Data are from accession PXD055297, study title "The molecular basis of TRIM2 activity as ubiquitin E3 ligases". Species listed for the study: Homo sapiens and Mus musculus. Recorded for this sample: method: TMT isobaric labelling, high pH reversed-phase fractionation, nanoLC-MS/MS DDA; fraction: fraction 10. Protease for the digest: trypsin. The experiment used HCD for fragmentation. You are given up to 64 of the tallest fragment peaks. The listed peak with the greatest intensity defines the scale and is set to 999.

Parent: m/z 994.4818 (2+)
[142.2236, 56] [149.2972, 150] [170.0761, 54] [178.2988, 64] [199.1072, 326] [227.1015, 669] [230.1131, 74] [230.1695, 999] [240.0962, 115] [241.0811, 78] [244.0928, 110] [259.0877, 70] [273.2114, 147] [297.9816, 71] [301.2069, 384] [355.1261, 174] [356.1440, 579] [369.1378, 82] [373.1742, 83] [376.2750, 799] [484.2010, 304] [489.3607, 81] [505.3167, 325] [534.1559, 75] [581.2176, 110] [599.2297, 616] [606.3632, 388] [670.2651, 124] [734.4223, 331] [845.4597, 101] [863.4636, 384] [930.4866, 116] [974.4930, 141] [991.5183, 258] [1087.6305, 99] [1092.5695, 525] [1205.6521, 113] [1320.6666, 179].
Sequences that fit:
1. (ac)-AAPEEQDLTQEQTEK(tmt): very strong
Calculated mass: 1986.9585 Da; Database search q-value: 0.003; From protein: FAS-associated factor 2 (Faf2, Q3TDN2); Location: 2-16; Precursor neutral mass: 1986.949 Da; Order taken from the database: A1-D7
Marked peaks: y1 at 376.2750, y2 at 505.3167, y3 at 606.3632, y4 at 734.4223, y5 at 863.4636, y6 at 991.5183, y7 at 1092.5695, y8 at 1205.6521, y5-H2O at 845.4597, y6-NH3 at 974.4930, int(PEE) at 356.1440, int(PEEQ) at 484.2010, int(PEEQD) at 599.2297, cleaved tag at 230.1695